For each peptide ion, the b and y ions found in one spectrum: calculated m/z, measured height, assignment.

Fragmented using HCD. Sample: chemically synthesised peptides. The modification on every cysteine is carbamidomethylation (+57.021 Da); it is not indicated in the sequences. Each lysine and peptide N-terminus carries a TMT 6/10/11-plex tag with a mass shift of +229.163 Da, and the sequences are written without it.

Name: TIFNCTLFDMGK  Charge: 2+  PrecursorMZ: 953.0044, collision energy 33
331.218 0.64 = b1+
376.276 0.20 = y1+
433.297 0.37 = y2+
444.302 0.58 = b2+
564.338 1.00 = y3+
591.370 0.34 = b3+
679.365 0.28 = y4+
705.413 0.21 = b4+
826.433 0.32 = y5+
865.444 0.14 = b5+
939.517 0.19 = y6+
966.492 0.22 = b6+
1040.565 0.16 = y7+
1079.576 0.18 = b7+
1200.595 0.14 = y8+
1226.644 0.12 = b8+
1314.638 0.19 = y9+
1341.671 0.39 = b9+
1461.707 0.21 = y10+
1472.712 0.07 = b10+
1529.733 0.03 = b11+
1574.791 0.08 = y11+

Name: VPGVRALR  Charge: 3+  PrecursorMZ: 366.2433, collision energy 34
175.119 0.35 = y1+
258.174 0.02 = y4++
288.203 0.09 = y2+
307.708 0.03 = y5++
329.239 0.59 = b1+
336.219 0.01 = y6++
359.240 0.32 = y3+
369.745 0.26 = b5++
384.746 1.00 = y7++
405.263 0.15 = b6++
426.291 0.02 = b2+
461.805 0.16 = b7++
483.313 0.69 = b3+
582.381 0.07 = b4+
671.431 0.01 = y6+
768.484 0.07 = y7+

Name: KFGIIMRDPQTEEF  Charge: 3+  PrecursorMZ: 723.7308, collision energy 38
166.086 1.00 = y1+
294.218 0.31 = b1++
295.129 0.10 = y2+
367.752 0.27 = b2++
396.263 0.73 = b3++
452.805 0.59 = b4++
509.347 0.61 = b5++
574.867 0.33 = b6++
587.428 0.25 = b1+
652.917 0.16 = b7++
710.431 0.71 = b8++
750.330 0.10 = y6+
791.518 0.08 = b3+
822.987 0.25 = b10++
904.602 0.10 = b4+
938.032 0.14 = b12++
1152.499 0.12 = y9+
1265.583 0.10 = y10+
1435.689 0.08 = y12+

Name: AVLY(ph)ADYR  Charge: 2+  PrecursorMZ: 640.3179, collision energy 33
175.119 0.08 = y1+
301.207 0.10 = b1+
338.182 1.00 = y2+
400.276 0.10 = b2+
513.360 0.06 = b3+
756.389 0.04 = b4+
767.276 0.01 = y5+
827.427 0.03 = b5+
880.360 0.02 = y6+
942.453 0.48 = b6+
979.428 0.03 = y7+
1105.517 0.03 = b7+

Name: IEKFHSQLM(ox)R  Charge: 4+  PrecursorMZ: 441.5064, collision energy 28
175.119 0.07 = y1+
282.152 0.01 = y4++
322.154 0.03 = y2+
325.668 0.08 = y5++
343.254 0.01 = b1+
371.899 0.32 = b5+++
394.198 0.04 = y6++
400.910 0.25 = b6+++
415.281 0.27 = b3++
431.243 0.03 = y8+++
435.238 0.18 = y3+
443.596 0.15 = b7+++
472.297 0.04 = b2+
481.290 0.06 = b8+++
488.815 1.00 = b4++
530.302 0.08 = b9+++
557.345 0.44 = b5++
563.297 0.10 = y4+
600.861 0.06 = b6++
650.329 0.15 = y5+
664.890 0.02 = b7++

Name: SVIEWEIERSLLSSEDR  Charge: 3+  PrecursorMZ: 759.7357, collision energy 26
175.119 0.85 = y1+
290.146 0.71 = y2+
317.202 0.02 = b1+
416.271 0.06 = b2+
506.221 0.04 = y4+
529.355 0.04 = b3+
531.781 0.33 = y9++
593.253 0.09 = y5+
652.844 0.41 = y11++
658.397 0.34 = b4+
686.377 0.14 = b9++
706.337 0.06 = y6+
717.365 0.06 = y12++
729.893 0.04 = b10++
786.435 0.10 = b11++
810.405 0.57 = y13++
819.421 0.05 = y7+
842.977 0.18 = b12++
844.477 0.05 = b5+
886.493 0.08 = b13++
906.453 0.09 = y8+
930.009 0.04 = b14++
931.468 0.07 = y15++
973.519 0.22 = b6+
981.002 0.08 = y16++
994.531 0.92 = b15++
1052.044 1.00 = b16++
1062.554 0.18 = y9+
1086.603 0.03 = b7+
1215.646 0.08 = b8+

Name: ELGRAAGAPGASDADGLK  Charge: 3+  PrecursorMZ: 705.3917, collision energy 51
343.213 0.21 = b4++
359.213 1.00 = b1+
376.276 0.86 = y1+
378.732 0.02 = b5++
414.250 0.03 = b6++
442.761 0.13 = b7++
472.297 0.39 = b2+
478.280 0.09 = b8++
489.360 0.13 = y2+
526.806 0.04 = b9++
529.318 0.28 = b3+
546.381 0.54 = y3+
555.317 0.15 = b10++
580.311 0.03 = y10++
590.835 0.02 = b11++
634.351 0.02 = b12++
661.408 0.08 = y4+
685.419 0.10 = b4+
691.865 0.09 = b13++
727.383 0.03 = b14++
732.445 0.10 = y5+
784.897 0.02 = b15++
827.494 0.02 = b6+
884.515 0.06 = b7+
934.504 0.02 = y7+
955.552 0.05 = b8+
1382.723 0.02 = b13+

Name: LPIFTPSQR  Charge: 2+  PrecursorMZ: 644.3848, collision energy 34
175.119 0.10 = y1+
343.254 0.89 = b1+
440.307 0.02 = b2+
473.261 0.03 = y8++
487.262 0.06 = y4+
553.391 0.06 = b3+
588.310 0.03 = y5+
700.460 0.07 = b4+
735.378 0.08 = y6+
801.507 0.12 = b5+
848.462 0.03 = y7+
945.515 1.00 = y8+
985.592 0.01 = b7+
1113.651 0.03 = b8+

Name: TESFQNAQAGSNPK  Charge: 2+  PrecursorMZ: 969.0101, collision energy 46
331.218 0.37 = b1+
376.276 0.33 = y1+
460.260 0.66 = b2+
473.328 1.00 = y2+
501.283 0.02 = y8++
547.292 0.67 = b3+
587.371 0.06 = y3+
674.403 0.04 = y4+
694.361 0.29 = b4+
731.425 0.07 = y5+
802.462 0.05 = y6+
822.419 0.32 = b5+
936.462 0.30 = b6+
1007.500 0.12 = b7+
1135.558 0.05 = b8+
1206.595 0.02 = b9+

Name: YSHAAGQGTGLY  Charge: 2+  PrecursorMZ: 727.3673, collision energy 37
182.081 0.15 = y1+
295.165 0.54 = y2+
393.234 0.24 = b1+
408.714 0.46 = b6++
472.743 0.47 = b7++
480.266 0.48 = b2+
501.254 0.40 = b8++
551.778 0.05 = b9++
580.288 0.19 = b10++
617.324 1.00 = b3+
688.362 0.95 = b4+
759.399 0.58 = b5+
816.420 0.47 = b6+
944.479 0.17 = b7+
1001.500 0.09 = b8+
1102.548 0.02 = b9+
1159.569 0.03 = b10+

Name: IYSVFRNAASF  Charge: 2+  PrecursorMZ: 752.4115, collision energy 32
166.086 0.10 = y1+
253.118 0.17 = y2+
324.155 0.01 = y3+
343.254 0.53 = b1+
498.297 0.23 = b6++
506.318 0.19 = b2+
555.319 0.12 = b7++
590.837 0.15 = b8++
593.350 0.17 = b3+
626.356 0.30 = b9++
665.337 0.06 = y6+
669.872 0.41 = b10++
692.418 0.43 = b4+
812.405 0.12 = y7+
839.486 0.25 = b5+
911.473 0.10 = y8+
995.588 0.03 = b6+
998.505 0.33 = y9+
1161.569 1.00 = y10+
1180.668 0.02 = b8+
1251.705 0.04 = b9+